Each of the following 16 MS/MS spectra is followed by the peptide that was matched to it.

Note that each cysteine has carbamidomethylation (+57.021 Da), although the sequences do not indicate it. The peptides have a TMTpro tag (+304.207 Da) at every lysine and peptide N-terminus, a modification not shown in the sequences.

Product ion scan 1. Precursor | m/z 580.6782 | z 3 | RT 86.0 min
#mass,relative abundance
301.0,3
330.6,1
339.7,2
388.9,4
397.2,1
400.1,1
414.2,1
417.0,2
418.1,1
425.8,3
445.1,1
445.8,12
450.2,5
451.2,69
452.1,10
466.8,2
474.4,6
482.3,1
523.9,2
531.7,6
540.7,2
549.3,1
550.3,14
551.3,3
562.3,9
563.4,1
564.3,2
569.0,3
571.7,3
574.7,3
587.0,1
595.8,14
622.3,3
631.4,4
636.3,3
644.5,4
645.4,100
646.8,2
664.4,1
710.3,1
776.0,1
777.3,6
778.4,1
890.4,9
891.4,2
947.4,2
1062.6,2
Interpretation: IMDLLGDQVK
Certainty: near certain
Competing matches: -
Peak assignments:
451.2 → y1
550.3 → y2
425.8 → y5(2+)
777.3 → b4
890.4 → b5
445.8 → b5(2+)
947.4 → b6
474.4 → b6(2+)
531.7 → b7(2+)
595.8 → b8(2+)
645.4 → b9(2+)
574.7 → precursor-H2O(3+)
452.1 → y1 13C
551.3 → y2 13C
778.4 → b4 13C
891.4 → b5 13C

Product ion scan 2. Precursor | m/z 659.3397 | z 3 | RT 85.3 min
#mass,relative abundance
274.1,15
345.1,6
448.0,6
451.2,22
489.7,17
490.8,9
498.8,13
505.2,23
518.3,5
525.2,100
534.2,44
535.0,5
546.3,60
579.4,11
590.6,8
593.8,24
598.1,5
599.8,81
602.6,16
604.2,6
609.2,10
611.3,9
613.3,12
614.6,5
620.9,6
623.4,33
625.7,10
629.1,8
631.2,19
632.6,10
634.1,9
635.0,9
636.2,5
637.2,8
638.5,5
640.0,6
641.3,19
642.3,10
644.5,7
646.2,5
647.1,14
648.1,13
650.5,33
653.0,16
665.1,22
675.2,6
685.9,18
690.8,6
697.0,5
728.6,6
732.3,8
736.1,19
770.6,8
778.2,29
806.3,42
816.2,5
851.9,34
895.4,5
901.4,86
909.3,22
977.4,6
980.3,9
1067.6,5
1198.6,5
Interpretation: SVIAGYTAMLCCAVR
Certainty: very likely
Competing matches: -
Peak assignments:
274.1 → y2
345.1 → y3
505.2 → y4
665.1 → y5
778.2 → y6
909.3 → y7
980.3 → y8
604.2 → b3
675.2 → b4
732.3 → b5
895.4 → b6
498.8 → b7(2+)
1067.6 → b8
534.2 → b8(2+)
1198.6 → b9
599.8 → b9(2+)
816.2 → b12(2+)
851.9 → b13(2+)
901.4 → b14(2+)
647.1 → y5-H2O
489.7 → b7-H2O(2+)
525.2 → b8-H2O(2+)
590.6 → b9-H2O(2+)

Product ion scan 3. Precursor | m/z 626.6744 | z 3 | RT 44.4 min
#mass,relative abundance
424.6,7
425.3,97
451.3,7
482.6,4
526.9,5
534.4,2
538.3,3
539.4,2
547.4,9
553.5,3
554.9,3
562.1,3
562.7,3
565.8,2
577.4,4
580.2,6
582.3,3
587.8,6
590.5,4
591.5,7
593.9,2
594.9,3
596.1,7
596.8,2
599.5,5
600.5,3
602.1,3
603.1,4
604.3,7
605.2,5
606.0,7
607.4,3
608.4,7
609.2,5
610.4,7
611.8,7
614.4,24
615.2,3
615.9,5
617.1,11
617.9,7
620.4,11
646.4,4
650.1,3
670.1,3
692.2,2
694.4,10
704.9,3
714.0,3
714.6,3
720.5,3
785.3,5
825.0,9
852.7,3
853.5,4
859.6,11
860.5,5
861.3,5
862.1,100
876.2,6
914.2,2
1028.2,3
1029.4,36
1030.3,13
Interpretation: SYTEEDLREK
Certainty: near certain
Competing matches: -
Peak assignments:
451.3 → y1
580.2 → y2
425.3 → y4(2+)
547.4 → y6(2+)
785.3 → b4
1029.4 → b6
1030.3 → b6 13C

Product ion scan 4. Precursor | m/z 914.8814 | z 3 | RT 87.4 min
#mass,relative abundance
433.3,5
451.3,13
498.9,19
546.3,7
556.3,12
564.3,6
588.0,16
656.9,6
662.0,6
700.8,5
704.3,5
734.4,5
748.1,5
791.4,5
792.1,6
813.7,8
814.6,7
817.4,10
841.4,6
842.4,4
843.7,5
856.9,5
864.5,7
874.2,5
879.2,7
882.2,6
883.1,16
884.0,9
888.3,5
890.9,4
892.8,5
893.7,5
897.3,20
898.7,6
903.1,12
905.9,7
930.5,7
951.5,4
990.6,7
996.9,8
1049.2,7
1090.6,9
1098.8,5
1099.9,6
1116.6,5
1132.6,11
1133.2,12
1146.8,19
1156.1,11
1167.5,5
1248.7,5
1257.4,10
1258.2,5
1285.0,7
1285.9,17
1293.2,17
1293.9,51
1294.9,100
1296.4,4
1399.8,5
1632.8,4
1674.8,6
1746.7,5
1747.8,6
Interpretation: QITGLLWNLSSNDKLK
Certainty: near certain
Competing matches: -
Peak assignments:
451.3 → y1
564.3 → y2
498.9 → y3(2+)
556.3 → y4(2+)
656.9 → y6(2+)
1399.8 → y7
1156.1 → y15(2+)
704.3 → b4
817.4 → b5
930.5 → b6
1116.6 → b7
1746.7 → b13
1294.9 → y6-H2O
1146.8 → b15(2+) or y15-H2O(2+)
1747.8 → b13 13C

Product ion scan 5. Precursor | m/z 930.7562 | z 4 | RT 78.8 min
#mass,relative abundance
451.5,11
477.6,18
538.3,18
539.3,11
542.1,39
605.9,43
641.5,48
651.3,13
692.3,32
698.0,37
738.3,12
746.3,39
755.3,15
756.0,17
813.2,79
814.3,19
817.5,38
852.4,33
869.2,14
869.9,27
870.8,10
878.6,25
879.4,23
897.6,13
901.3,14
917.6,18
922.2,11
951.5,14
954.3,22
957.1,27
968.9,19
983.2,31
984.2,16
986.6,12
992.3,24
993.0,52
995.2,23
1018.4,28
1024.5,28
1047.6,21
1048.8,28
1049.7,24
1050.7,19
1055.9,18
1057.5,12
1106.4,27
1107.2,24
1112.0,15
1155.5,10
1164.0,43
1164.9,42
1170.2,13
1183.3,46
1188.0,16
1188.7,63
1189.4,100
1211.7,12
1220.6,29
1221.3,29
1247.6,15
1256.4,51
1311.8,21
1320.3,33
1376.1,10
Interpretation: ALQEAHQQALDDLQAEEDKVNSLNK
Certainty: near certain
Competing matches: -
Peak assignments:
451.5 → y1
1048.8 → y13(2+)
1106.4 → y14(2+)
1164.0 → y15(2+)
1220.6 → y16(2+)
746.3 → b4
817.5 → b5
542.1 → b7(2+)
605.9 → b8(2+)
641.5 → b9(2+)
698.0 → b10(2+)
755.3 → b11(2+)
813.2 → b12(2+)
869.9 → b13(2+)
1155.5 → b18(2+)
968.9 → b15(2+) or y20(3+)
992.3 → y12(2+) or y21(3+)

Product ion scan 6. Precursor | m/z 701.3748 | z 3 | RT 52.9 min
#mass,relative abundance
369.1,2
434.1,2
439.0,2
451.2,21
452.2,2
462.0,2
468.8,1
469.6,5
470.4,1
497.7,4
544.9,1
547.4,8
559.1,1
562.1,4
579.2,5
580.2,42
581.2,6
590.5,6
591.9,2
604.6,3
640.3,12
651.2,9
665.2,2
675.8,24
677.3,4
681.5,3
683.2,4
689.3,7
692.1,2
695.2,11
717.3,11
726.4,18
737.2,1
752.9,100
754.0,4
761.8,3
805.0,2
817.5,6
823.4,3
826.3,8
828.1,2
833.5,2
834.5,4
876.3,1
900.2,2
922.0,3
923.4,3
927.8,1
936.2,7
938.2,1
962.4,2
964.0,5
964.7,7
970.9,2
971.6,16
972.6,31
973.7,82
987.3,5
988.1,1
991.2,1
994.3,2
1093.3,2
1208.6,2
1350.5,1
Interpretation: GETTTEAVDAATAEK
Certainty: near certain
Competing matches: -
Peak assignments:
451.2 → y1
580.2 → y2
651.2 → y3
823.4 → y5
590.5 → y9(2+)
923.4 → b6
497.7 → b7(2+)
1093.3 → b8
547.4 → b8(2+)
604.6 → b9(2+)
640.3 → b10(2+)
675.8 → b11(2+)
726.4 → b12(2+)
761.8 → b13(2+)
826.3 → b14(2+)
434.1 → y1-NH3
717.3 → b12-H2O(2+)
752.9 → b13-H2O(2+)
817.5 → b14-H2O(2+)
695.2 → precursor-H2O(3+)
452.2 → y1 13C
581.2 → y2 13C

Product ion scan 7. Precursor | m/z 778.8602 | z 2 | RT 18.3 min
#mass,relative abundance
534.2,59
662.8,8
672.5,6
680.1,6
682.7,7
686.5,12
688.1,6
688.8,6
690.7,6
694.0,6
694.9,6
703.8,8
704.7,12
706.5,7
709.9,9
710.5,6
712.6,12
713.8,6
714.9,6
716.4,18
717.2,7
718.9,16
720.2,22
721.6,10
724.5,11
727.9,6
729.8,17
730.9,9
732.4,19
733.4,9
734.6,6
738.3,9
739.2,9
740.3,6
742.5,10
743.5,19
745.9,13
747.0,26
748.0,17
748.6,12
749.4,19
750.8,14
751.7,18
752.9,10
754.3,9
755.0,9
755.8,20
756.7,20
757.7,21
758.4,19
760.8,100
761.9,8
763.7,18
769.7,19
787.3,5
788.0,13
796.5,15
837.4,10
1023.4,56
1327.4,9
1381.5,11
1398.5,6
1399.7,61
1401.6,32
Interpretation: GGDGESSEGGSSAR
Certainty: very likely
Competing matches: -
Peak assignments:
837.4 → y9
1023.4 → y11
720.2 → b5
534.2 → y6 or b3
769.7 → precursor-H2O(2+)

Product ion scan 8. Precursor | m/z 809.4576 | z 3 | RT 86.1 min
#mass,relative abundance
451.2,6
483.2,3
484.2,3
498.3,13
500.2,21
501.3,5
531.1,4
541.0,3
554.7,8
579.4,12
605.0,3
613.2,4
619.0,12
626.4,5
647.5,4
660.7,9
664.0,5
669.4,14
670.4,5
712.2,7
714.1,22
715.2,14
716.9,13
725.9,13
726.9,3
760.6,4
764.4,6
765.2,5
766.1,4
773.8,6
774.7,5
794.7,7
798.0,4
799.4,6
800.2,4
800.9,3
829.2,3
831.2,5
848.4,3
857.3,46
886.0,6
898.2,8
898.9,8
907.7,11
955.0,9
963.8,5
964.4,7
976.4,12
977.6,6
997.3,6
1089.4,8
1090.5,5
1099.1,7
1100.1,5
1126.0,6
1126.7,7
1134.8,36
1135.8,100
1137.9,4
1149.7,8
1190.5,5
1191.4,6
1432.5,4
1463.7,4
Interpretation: EKELQTIFDTLPPMR
Certainty: near certain
Competing matches: -
Peak assignments:
500.2 → y4
613.2 → y5
714.1 → y6
829.2 → y7
976.4 → y8
1089.4 → y9
1190.5 → y10
498.3 → b3(2+)
554.7 → b4(2+)
619.0 → b5(2+)
669.4 → b6(2+)
725.9 → b7(2+)
799.4 → b8(2+)
857.3 → b9(2+)
907.7 → b10(2+)
1126.7 → b14(2+)
483.2 → y4-NH3
955.0 → b11-H2O(2+)
501.3 → y4 13C

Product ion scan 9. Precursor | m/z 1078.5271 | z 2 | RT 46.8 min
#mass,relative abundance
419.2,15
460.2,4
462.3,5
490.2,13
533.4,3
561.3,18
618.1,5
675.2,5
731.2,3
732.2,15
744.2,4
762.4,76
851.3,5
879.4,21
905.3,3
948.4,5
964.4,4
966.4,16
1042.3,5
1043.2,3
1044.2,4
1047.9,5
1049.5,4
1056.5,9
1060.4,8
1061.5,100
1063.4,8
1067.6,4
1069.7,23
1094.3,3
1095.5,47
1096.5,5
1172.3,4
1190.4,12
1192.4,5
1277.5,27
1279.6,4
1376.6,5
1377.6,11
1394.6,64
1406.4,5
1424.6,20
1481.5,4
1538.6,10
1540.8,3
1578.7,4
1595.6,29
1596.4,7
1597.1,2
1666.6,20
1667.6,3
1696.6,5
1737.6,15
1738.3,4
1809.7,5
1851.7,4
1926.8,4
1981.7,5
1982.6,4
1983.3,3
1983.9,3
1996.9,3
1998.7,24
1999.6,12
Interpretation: NAAGNFSEPSDSSGAITAR
Certainty: near certain
Competing matches: -
Peak assignments:
460.2 → y4
762.4 → y8
964.4 → y10
1061.5 → y11
1190.4 → y12
1277.5 → y13
1424.6 → y14
1538.6 → y15
1595.6 → y16
1666.6 → y17
1737.6 → y18
419.2 → b1
490.2 → b2
561.3 → b3
732.2 → b5
879.4 → b6
966.4 → b7
1095.5 → b8
1192.4 → b9
1279.6 → b10
1394.6 → b11
1481.5 → b12
1696.6 → b15
1809.7 → b16
1578.7 → y16-NH3
948.4 → b7-H2O
1376.6 → b11-H2O
1377.6 → b11-NH3
462.3 → a2
533.4 → a3
1069.7 → precursor-H2O(2+)
1096.5 → b8 13C
1667.6 → y17 13C

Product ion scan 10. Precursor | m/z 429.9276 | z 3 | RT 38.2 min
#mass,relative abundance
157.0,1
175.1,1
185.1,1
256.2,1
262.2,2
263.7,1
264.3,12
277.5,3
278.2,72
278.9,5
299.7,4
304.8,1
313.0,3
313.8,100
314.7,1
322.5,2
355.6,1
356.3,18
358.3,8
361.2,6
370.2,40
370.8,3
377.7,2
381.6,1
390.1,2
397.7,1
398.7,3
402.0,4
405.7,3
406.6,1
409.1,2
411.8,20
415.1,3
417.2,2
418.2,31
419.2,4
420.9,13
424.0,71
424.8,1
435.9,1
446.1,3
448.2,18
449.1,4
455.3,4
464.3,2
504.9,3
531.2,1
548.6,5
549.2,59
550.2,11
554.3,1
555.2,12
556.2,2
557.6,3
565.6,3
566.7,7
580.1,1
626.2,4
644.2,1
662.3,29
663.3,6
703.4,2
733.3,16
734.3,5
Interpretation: LHALTSVSR
Certainty: near certain
Competing matches: -
Peak assignments:
262.2 → y2
448.2 → y4
549.2 → y5
662.3 → y6
733.3 → y7
418.2 → b1
555.2 → b2
278.2 → b2(2+)
626.2 → b3
313.8 → b3(2+)
370.2 → b4(2+)
420.9 → b5(2+)
464.3 → b6(2+)
411.8 → b5-H2O(2+)
390.1 → a1
424.0 → precursor-H2O(3+)
419.2 → b1 13C
449.1 → y4 13C
550.2 → y5 13C
556.2 → b2 13C
663.3 → y6 13C
734.3 → y7 13C

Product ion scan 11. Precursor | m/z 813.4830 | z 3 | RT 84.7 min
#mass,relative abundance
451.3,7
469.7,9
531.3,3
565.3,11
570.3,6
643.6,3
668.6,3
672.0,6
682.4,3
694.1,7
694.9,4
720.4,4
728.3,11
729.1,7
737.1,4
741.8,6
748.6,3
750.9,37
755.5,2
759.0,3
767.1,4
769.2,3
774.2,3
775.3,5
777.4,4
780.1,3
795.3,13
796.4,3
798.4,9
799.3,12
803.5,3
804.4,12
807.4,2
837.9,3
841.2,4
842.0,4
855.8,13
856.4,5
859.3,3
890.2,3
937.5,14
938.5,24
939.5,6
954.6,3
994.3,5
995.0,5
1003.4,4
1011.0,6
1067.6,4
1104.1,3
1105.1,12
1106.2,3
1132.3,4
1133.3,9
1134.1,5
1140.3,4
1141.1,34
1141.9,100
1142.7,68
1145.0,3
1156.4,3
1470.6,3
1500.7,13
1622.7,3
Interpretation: LLERPPEFTLPLYNK
Certainty: near certain
Competing matches: -
Peak assignments:
451.3 → y1
565.3 → y2
728.3 → y3
938.5 → y5
469.7 → y5(2+)
890.2 → y12(2+)
954.6 → y13(2+)
1011.0 → y14(2+)
531.3 → b2
570.3 → b7(2+)
1500.7 → b10
750.9 → b10(2+)
855.8 → b12(2+)
937.5 → b13(2+)
798.4 → b4-H2O
799.3 → b11(2+) or b4-NH3
939.5 → y5 13C

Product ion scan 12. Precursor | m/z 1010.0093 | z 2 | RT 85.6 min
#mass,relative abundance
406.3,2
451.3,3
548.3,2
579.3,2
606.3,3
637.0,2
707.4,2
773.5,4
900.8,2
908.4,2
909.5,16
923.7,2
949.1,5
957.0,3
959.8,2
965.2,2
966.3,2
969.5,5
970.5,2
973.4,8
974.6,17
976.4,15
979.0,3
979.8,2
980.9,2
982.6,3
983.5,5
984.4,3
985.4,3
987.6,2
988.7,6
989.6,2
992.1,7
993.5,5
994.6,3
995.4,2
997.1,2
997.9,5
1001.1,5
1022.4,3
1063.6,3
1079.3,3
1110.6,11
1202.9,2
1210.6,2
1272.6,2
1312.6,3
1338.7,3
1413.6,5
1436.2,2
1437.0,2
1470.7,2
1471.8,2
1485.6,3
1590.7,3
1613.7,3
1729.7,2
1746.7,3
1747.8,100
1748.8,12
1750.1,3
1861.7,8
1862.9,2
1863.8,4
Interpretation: TSITSDIGMQFFDPR
Certainty: near certain
Competing matches: -
Peak assignments:
1110.6 → y9
1312.6 → y11
1413.6 → y12
1613.7 → y14
406.3 → b1
606.3 → b3
909.5 → b6
1022.4 → b7
1210.6 → b9
1338.7 → b10
1485.6 → b11
1747.8 → b13
1001.1 → precursor-H2O(2+)
1748.8 → b13 13C

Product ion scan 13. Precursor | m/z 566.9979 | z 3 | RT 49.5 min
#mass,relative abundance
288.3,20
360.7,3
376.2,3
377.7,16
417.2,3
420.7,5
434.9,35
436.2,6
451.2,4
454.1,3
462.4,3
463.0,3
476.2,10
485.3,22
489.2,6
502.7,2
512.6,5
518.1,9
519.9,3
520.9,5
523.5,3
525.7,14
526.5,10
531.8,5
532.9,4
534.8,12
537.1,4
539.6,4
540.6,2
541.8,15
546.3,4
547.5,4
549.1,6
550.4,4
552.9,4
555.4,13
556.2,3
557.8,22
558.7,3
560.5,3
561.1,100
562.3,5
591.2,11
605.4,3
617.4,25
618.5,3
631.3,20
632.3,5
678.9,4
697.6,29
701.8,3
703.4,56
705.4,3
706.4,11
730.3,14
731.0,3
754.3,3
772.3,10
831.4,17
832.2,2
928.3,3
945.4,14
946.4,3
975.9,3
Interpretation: ALQHNTVLTELR
Certainty: near certain
Competing matches: -
Peak assignments:
417.2 → y3
518.1 → y4
631.3 → y5
730.3 → y6
831.4 → y7
945.4 → y8
541.8 → y9(2+)
376.2 → b1
489.2 → b2
617.4 → b3
377.7 → b4(2+)
434.9 → b5(2+)
485.3 → b6(2+)
534.8 → b7(2+)
591.2 → b8(2+)
706.4 → b10(2+)
476.2 → b6-H2O(2+)
525.7 → b7-H2O(2+)
561.1 → precursor-H2O(3+)
618.5 → b3 13C
632.3 → y5 13C
832.2 → y7 13C
946.4 → y8 13C

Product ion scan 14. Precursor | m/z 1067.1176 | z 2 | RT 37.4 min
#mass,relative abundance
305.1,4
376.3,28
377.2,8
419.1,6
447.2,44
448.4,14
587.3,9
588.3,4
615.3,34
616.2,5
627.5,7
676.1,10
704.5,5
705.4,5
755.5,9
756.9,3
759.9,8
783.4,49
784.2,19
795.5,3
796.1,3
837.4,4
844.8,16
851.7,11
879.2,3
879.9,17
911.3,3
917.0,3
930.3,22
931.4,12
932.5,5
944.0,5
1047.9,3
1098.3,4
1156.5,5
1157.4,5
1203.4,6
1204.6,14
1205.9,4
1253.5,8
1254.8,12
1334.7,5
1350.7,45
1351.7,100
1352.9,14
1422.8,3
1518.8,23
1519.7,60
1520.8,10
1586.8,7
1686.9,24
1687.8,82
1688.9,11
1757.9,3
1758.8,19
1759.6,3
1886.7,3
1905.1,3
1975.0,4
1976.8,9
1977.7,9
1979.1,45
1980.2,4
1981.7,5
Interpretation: AAPAPAPPPEPERPK
Certainty: near certain
Competing matches: -
Peak assignments:
704.5 → y3
930.3 → y5
1156.5 → y7
1253.5 → y8
627.5 → y8(2+)
1350.7 → y9
676.1 → y9(2+)
1518.8 → y11
759.9 → y11(2+)
795.5 → y12(2+)
1686.9 → y13
1757.9 → y14
879.9 → y14(2+)
376.3 → b1
447.2 → b2
615.3 → b4
783.4 → b6
419.1 → a2
587.3 → a4
755.5 → a6
377.2 → b1 13C
448.4 → b2 13C
616.2 → b4 13C
784.2 → b6 13C
931.4 → y5 13C
1157.4 → y7 13C

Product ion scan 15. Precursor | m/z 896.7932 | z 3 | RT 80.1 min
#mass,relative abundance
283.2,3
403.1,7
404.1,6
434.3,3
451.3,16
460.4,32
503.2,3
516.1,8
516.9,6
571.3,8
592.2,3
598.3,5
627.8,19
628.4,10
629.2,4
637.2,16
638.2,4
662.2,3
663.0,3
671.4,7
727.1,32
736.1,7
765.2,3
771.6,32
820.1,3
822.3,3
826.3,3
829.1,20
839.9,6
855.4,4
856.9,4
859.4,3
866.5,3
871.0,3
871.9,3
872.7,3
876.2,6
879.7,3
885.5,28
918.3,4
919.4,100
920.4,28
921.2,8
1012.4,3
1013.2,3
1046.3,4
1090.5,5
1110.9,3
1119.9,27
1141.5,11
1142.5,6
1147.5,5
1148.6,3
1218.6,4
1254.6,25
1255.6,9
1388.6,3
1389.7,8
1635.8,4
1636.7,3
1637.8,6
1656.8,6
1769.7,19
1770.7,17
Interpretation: ESASFDAEISEADIPGQWK
Certainty: near certain
Competing matches: -
Peak assignments:
451.3 → y1
637.2 → y2
822.3 → y4
919.4 → y5
460.4 → y5(2+)
1147.5 → y7
1218.6 → y8
592.2 → b3
826.3 → b5
1012.4 → b7
1141.5 → b8
571.3 → b8(2+)
1254.6 → b9
627.8 → b9(2+)
671.4 → b10(2+)
771.6 → b12(2+)
1656.8 → b13
829.1 → b13(2+)
1769.7 → b14
885.5 → b14(2+)
1119.9 → b18(2+)
503.2 → b2-H2O
727.1 → b11-H2O(2+)
638.2 → y2 13C
920.4 → y5 13C
1142.5 → b8 13C
1148.6 → y7 13C
1255.6 → b9 13C
1770.7 → b14 13C

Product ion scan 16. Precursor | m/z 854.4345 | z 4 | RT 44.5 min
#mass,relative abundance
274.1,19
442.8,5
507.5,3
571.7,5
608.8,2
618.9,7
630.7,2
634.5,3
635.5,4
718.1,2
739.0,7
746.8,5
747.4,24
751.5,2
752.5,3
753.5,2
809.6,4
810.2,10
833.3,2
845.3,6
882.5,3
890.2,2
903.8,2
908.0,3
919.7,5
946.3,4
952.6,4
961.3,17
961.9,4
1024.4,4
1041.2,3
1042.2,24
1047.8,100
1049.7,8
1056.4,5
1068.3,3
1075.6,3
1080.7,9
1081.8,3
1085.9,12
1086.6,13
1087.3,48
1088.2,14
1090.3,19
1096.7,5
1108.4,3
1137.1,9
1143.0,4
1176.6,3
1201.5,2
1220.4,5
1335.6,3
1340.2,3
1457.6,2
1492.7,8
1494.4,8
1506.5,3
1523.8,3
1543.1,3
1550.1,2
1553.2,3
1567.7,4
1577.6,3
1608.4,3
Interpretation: KFEEGSFANSTDQEPTRPQPGGGDVR
Certainty: near certain
Competing matches: -
Peak assignments:
274.1 → y2
882.5 → y9
618.9 → y12(2+)
747.4 → y14(2+)
1137.1 → y22(2+)
1201.5 → y23(2+)
442.8 → b2(2+)
507.5 → b3(2+)
810.2 → b9(2+)
961.3 → b12(2+)
1090.3 → b14(2+)
1047.8 → b24(3+)
1042.2 → b24-H2O(3+) or b24-NH3(3+)

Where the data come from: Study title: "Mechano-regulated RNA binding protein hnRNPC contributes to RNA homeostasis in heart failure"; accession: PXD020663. The sample originates from Homo sapiens. The study asks how extracellular matrix remodelling in heart failure changes the RNA-binding protein hnRNPC, its localisation to the sarcomeric Z-disk, and alternative splicing. The proteomics part uses hnRNPC immunoprecipitation and TMT-labelled quantitative proteomics. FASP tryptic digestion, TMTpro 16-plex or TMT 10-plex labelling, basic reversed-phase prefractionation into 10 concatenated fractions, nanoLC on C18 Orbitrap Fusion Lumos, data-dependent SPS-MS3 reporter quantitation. Protein cleavage by trypsin. Fragmentation was carried out by CID, with Orbitrap Fusion Lumos as the instrument. Low-resolution MS/MS; allow 0.5 m/z on fragment masses.